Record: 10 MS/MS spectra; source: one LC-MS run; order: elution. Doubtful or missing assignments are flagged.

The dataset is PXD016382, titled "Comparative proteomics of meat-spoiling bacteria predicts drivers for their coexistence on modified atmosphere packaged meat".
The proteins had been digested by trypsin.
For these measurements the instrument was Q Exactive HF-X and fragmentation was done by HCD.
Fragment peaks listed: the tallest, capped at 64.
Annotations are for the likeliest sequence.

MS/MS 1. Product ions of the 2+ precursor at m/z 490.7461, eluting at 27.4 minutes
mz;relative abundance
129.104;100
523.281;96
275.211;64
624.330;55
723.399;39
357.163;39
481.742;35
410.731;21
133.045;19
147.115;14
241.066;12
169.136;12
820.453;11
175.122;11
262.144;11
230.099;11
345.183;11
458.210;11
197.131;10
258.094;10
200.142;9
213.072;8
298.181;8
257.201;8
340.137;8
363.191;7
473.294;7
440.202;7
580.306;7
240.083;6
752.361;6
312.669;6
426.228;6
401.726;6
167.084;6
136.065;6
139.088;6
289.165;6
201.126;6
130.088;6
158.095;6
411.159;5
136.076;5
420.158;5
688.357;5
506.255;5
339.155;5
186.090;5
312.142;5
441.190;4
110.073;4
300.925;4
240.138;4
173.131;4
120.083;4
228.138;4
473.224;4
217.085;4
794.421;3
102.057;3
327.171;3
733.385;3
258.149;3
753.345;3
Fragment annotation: 110.073 [imm. H]; 133.045 [a(1)]; 158.095 [y(1)-17]; 169.136 [int. PV-28]; 173.131 [int. VT-28]; 175.122 [y(1)]; 197.131 [int. PV]; 201.126 [int. VT]; 230.099 [a(2)]; 240.083 [b(2)-18]; 258.094 [b(2)]; 262.144 [y(4)(2+)]; 289.165 [y(2)]; 298.181 [int. PVT]; 312.669 [y(5)(2+)]; 339.155 [b(3)-18]; 357.163 [b(3)]; 401.726 [y(7)-18(2+)]; 410.731 [y(7)(2+)]; 426.228 [y(3)]; 440.202 [b(4)-18]; 458.210 [b(4)]; 481.742 [prec-18(2+)]; 506.255 [y(4)-17]; 523.281 [y(4)]; 624.330 [y(5)]; 723.399 [y(6)]; 820.453 [y(7)]
Shortlist: {"C(+57.02)PVTPHNR": "99%"}
Modified residues: carbamidomethylation on C1 | Chemical formula: C40H65N15O12S | Theoretical neutral mass: 979.4658 Da | Cleavages seen: 7 of 7

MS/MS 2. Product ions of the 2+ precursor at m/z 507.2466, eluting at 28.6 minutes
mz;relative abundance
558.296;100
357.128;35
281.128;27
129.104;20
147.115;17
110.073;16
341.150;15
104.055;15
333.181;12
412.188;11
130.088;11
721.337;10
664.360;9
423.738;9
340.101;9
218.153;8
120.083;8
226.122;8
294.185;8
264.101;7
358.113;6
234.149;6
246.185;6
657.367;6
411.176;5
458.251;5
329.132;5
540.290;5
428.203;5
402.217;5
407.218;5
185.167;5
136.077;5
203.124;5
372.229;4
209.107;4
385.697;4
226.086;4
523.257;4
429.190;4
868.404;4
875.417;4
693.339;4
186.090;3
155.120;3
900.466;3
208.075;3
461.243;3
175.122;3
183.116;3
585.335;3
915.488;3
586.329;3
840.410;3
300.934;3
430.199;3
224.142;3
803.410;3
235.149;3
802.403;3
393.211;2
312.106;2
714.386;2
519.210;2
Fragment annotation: 104.055 [imm. M]; 129.104 [y(1)-18]; 130.088 [y(1)-17]; 147.115 [y(1)]; 208.075 [b(2)-18]; 218.153 [y(2)]; 226.086 [b(2)]; 226.122 [int. PQ]; 329.132 [a(3)]; 333.181 [y(3)]; 340.101 [b(3)-17]; 341.150 [int. PQD]; 357.128 [b(3)]; 412.188 [int. PQDA]; 461.243 [y(4)]; 540.290 [y(5)-18]; 558.296 [y(5)]; 657.367 [y(6)]
Shortlist: {"(-18.01)-ENMVPQDAK": "75%"}

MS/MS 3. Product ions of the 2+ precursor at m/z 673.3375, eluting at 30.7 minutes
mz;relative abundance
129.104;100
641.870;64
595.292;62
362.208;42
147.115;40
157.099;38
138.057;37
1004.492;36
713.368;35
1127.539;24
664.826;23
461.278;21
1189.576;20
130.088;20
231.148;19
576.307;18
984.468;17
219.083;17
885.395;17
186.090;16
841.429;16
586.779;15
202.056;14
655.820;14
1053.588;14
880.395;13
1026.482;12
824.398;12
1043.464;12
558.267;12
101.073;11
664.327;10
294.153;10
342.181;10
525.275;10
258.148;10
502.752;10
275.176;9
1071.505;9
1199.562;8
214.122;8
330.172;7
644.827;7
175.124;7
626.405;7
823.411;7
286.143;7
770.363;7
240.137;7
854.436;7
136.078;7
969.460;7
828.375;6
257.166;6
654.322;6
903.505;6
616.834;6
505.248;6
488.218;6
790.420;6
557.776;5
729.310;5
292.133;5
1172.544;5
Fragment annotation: 101.073 [imm. Q]; 129.104 [a(2)]; 130.088 [y(1)-17]; 136.078 [imm. Y]; 147.115 [y(1)]; 157.099 [b(2)]; 186.090 [int. GQ]; 214.122 [b(3)]; 257.166 [y(2)-18]; 258.148 [y(2)-17]; 275.176 [y(2)]; 292.133 [int. QY]; 342.181 [b(4)]; 362.208 [y(3)]; 461.278 [y(4)]; 488.218 [b(5)-17]; 502.752 [y(8)(2+)]; 505.248 [b(5)]; 557.776 [y(9)-18(2+)]; 558.267 [y(9)-17(2+)]; 576.307 [y(5)]; 586.779 [y(10)-17(2+)]; 595.292 [y(10)(2+)]; 644.827 [y(11)(2+)]; 664.327 [prec-18(2+)]; 664.826 [prec-17(2+)]; 713.368 [y(6)]; 770.363 [b(7)]; 823.411 [y(7)-18]; 824.398 [y(7)-17]; 841.429 [y(7)]; 885.395 [b(8)]; 984.468 [b(9)]; 1004.492 [y(8)]; 1071.505 [b(10)]; 1172.544 [y(10)-17]; 1189.576 [y(10)]; 1199.562 [b(11)]
Shortlist: {"GVGQYQHDVSQK": "99%"}
Modified residues: none | Chemical formula: C57H88N18O20 | Theoretical neutral mass: 1344.6422 Da | Cleavages seen: 11 of 11

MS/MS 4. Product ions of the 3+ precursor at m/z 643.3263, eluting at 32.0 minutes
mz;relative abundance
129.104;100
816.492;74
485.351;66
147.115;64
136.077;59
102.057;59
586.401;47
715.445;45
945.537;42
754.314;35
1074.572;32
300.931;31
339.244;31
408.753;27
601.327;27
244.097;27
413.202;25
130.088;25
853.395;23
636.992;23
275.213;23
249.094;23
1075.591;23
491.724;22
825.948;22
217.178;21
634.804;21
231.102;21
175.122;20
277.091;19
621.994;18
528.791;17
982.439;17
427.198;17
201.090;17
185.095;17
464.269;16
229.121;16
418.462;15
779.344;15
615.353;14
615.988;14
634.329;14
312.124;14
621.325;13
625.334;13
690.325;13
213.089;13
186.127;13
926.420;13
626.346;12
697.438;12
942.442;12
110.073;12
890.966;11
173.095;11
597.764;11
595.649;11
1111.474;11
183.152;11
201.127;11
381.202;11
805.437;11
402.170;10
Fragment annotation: 102.057 [imm. E]; 129.104 [y(1)-18]; 130.088 [y(1)-17]; 136.077 [imm. Y]; 147.115 [y(1)]; 186.127 [int. GK]; 201.127 [int. EV-28]; 213.089 [b(2)-64]; 229.121 [int. EV]; 231.102 [int. ET]; 249.094 [a(2)]; 275.213 [y(2)]; 277.091 [b(2)]; 339.244 [int. PLK]; 408.753 [y(7)(2+)]; 427.198 [b(7)(2+)]; 464.269 [y(8)-18(2+)]; 485.351 [y(4)]; 491.724 [b(8)(2+)]; 528.791 [y(9)-18(2+)]; 586.401 [y(5)]; 597.764 [b(10)-18(2+)]; 636.992 [prec-18(3+)]; 697.438 [y(6)-18]; 715.445 [y(6)]; 754.314 [b(6)]; 816.492 [y(7)]; 825.948 [y(14)(2+)]; 853.395 [b(7)]; 945.537 [y(8)]; 982.439 [b(8)]; 1074.572 [y(9)]; 1111.474 [b(9)]
Shortlist: {"M(+15.99)EGKYEVEETETPLKK as its M+1 isotope": "99%"}
Modified residues: oxidation on M1 | Chemical formula: C83H135N19O31S | Theoretical neutral mass: 1925.9292 Da | Cleavages seen: 10 of 15 | Protein match: Formamidopyrimidine-DNA glycosylase (mutM, A0A7Z8CY35)

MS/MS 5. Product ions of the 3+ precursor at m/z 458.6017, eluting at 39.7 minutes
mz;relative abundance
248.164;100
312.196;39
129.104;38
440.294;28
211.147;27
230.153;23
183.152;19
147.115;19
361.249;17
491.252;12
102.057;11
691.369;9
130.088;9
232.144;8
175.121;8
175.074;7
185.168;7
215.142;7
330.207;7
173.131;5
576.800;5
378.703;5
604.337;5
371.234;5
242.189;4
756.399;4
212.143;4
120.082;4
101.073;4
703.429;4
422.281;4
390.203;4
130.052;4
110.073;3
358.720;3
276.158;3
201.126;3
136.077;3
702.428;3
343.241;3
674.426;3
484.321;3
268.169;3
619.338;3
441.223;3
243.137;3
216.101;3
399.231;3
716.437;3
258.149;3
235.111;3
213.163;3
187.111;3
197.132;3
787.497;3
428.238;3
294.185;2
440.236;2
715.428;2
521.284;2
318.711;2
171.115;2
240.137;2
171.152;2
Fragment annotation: 102.057 [imm. E]; 129.104 [y(1)-18]; 130.088 [y(1)-17]; 147.115 [y(1)]; 242.189 [b(2)]; 258.149 [y(2)-18]; 276.158 [y(2)]; 390.203 [y(3)]; 484.321 [b(4)]; 491.252 [y(4)]; 604.337 [y(5)]; 691.369 [y(6)]
Shortlist: {"LKLEPTSLTNEK as its M+1 isotope": "90%"}
Modified residues: none | Chemical formula: C60H105N15O21 | Theoretical neutral mass: 1371.7609 Da | Cleavages seen: 8 of 11 | Protein match: Signal transduction histidine-protein kinase ArlS (CKN69_12550, A0A5F0MTM7)

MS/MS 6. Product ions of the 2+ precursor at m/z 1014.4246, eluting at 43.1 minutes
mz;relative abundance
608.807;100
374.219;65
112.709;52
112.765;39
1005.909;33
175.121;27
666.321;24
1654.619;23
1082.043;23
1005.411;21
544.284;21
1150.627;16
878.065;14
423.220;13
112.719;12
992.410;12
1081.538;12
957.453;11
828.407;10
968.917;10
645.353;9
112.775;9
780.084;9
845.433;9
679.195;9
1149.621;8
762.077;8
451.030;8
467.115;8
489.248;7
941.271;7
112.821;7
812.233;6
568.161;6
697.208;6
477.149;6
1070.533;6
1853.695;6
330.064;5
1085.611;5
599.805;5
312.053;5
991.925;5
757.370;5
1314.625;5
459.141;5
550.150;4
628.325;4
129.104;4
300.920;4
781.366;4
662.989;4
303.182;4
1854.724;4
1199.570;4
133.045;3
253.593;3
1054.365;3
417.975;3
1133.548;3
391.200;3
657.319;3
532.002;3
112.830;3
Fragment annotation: 133.045 [imm. C(cam)]; 175.121 [y(1)]; 303.182 [y(2)]; 374.219 [y(3)]; 467.115 [b(3)]; 489.248 [y(4)]; 544.284 [y(9)(2+)]; 550.150 [b(4)-18]; 568.161 [b(4)]; 599.805 [y(10)-18(2+)]; 608.807 [y(10)(2+)]; 628.325 [y(5)-17]; 645.353 [y(5)]; 657.319 [y(11)-18(2+)]; 666.321 [y(11)(2+)]; 679.195 [b(5)-18]; 697.208 [b(5)]; 757.370 [y(6)-17]; 781.366 [y(13)(2+)]; 812.233 [b(6)]; 828.407 [y(7)-17]; 845.433 [y(7)]; 941.271 [b(7)]; 957.453 [y(8)-17]; 1005.411 [prec-18(2+)]; 1005.909 [prec-17(2+)]; 1054.365 [b(8)]; 1070.533 [y(9)-17]; 1199.570 [y(10)-17]; 1654.619 [b(13)]
Shortlist: {"C(+39.99)YC(+57.02)TEDELEAERDAQR": "75%"}

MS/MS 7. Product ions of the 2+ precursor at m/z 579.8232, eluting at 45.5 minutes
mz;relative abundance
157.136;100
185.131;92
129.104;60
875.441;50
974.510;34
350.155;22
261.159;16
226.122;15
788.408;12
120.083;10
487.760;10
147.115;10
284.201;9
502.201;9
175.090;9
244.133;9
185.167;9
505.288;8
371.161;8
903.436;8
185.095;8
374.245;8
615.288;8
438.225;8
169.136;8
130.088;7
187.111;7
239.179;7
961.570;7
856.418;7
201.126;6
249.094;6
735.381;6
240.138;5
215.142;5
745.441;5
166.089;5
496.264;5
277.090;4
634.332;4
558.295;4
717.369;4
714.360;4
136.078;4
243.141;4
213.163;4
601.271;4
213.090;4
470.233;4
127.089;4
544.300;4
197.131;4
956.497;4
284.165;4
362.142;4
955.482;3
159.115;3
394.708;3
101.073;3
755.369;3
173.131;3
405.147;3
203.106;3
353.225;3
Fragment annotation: 129.104 [y(1)-18]; 130.088 [y(1)-17]; 147.115 [y(1)]; 157.136 [a(2)]; 159.115 [int. VS-28]; 185.095 [int. T(-18.01)E-28]; 185.131 [b(2)]; 185.167 [int. LV-28]; 187.111 [int. VS]; 213.090 [int. T(-18.01)E]; 213.163 [int. LV]; 244.133 [y(2)-17]; 261.159 [y(2)]; 284.201 [b(3)]; 353.225 [b(4)-18]; 371.161 [int. SAT(-18.01)E]; 374.245 [y(3)]; 394.708 [y(7)(2+)]; 438.225 [y(8)(2+)]; 487.760 [y(9)(2+)]; 505.288 [y(4)]; 544.300 [y(10)(2+)]; 634.332 [y(5)]; 717.369 [y(6)]; 788.408 [y(7)]; 875.441 [y(8)]; 956.497 [y(9)-18]; 974.510 [y(9)]
Shortlist: {"ALVSAT(-18.01)EMLNK": "75%"}

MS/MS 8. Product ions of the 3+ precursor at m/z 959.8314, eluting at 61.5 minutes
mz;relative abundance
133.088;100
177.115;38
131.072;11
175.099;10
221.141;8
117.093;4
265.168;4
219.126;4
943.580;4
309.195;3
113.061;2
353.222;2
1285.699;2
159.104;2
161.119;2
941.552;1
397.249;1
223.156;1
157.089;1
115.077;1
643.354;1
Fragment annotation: 643.354 [y(11)(2+)]; 1285.699 [y(11)]
Shortlist: {"SADGLFNQELNTTVTPEEIVSHSFLK as its M+1 isotope": "30%"}

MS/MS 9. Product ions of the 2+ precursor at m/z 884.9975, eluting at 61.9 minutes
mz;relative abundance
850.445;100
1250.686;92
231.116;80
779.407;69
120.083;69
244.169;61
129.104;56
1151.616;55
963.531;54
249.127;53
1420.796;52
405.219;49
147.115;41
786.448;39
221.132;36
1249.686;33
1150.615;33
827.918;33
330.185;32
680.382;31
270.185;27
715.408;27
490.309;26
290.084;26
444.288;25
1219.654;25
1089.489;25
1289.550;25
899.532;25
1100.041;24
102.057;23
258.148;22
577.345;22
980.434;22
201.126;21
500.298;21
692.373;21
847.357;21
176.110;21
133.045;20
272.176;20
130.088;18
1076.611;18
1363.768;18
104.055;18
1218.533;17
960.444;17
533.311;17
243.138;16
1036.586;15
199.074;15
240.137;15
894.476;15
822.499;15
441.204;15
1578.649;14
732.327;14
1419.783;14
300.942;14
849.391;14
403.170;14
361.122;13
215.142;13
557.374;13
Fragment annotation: 120.083 [imm. F]; 129.104 [y(1)-18]; 130.088 [y(1)-17]; 147.115 [y(1)]; 221.132 [a(2)]; 231.116 [b(2)-18]; 240.137 [int. TVG-18]; 244.169 [y(2)]; 249.127 [b(2)]; 258.148 [int. TVG]; 270.185 [int. VGI]; 330.185 [b(3)-18]; 405.219 [b(4)]; 444.288 [y(4)]; 500.298 [b(5)-18]; 557.374 [y(5)]; 1150.615 [y(10)]; 1151.616 [y(10)+i]; 1249.686 [y(11)]; 1250.686 [y(11)+i]; 1419.783 [y(13)]; 1420.796 [y(13)+i]
Shortlist: {"FTVGIVDDVTYLSLPK as its M+2 isotope": "99%"}
Modified residues: none | Chemical formula: C83H131N17O25 | Theoretical neutral mass: 1765.9502 Da | Cleavages seen: 9 of 15 | Protein match: Pyruvate:ferredoxin (Flavodoxin) oxidoreductase (nifJ, A0AAW8R9F2)

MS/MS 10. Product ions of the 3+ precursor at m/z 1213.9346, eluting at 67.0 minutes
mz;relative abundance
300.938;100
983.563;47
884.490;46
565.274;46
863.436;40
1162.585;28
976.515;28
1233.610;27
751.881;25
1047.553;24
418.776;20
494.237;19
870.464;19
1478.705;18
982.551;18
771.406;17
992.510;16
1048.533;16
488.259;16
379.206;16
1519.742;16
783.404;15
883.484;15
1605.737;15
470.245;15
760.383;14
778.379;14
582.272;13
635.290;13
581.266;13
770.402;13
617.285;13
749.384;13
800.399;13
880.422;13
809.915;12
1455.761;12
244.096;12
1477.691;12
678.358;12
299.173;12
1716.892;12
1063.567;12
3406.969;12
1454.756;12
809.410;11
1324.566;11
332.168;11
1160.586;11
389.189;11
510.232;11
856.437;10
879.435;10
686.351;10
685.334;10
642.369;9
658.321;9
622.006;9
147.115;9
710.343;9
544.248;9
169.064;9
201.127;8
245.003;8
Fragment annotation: 147.115 [y(1)]; 201.127 [b(2)]; 244.096 [int. GAD]; 299.173 [int. AIN]; 332.168 [b(3)]; 379.206 [y(3)]; 389.189 [b(4)]; 470.245 [b(5)-18]; 488.259 [b(5)]; 494.237 [y(4)]; 565.274 [y(5)]; 617.285 [b(6)-18]; 635.290 [b(6)]; 678.358 [y(6)]; 749.384 [y(7)]; 863.436 [y(8)]; 976.515 [y(9)]; 1047.553 [y(10)]; 1048.533 [b(11)]; 1162.585 [y(11)]; 1233.610 [b(13)]; 1477.691 [y(14)]; 1478.705 [y(14)+i]; 1605.737 [y(16)]
Shortlist: {"SIMGVM(+15.99)SLGVGQGADVVITAEGADEADAINAIADTMK as its M+3 isotope": "90%", "SIMGVM(+15.99)SLGVGQ(+0.98)GADVVITAEGADEADAINAIADTMK as its M+2 isotope": "5%"}
Modified residues: oxidation on M6 | Chemical formula: C151H254N40O57S3 | Theoretical neutral mass: 3635.7369 Da | Cleavages seen: 19 of 36 | Protein match: Phosphocarrier protein HPr (CKN69_08025, A0A2R8A012)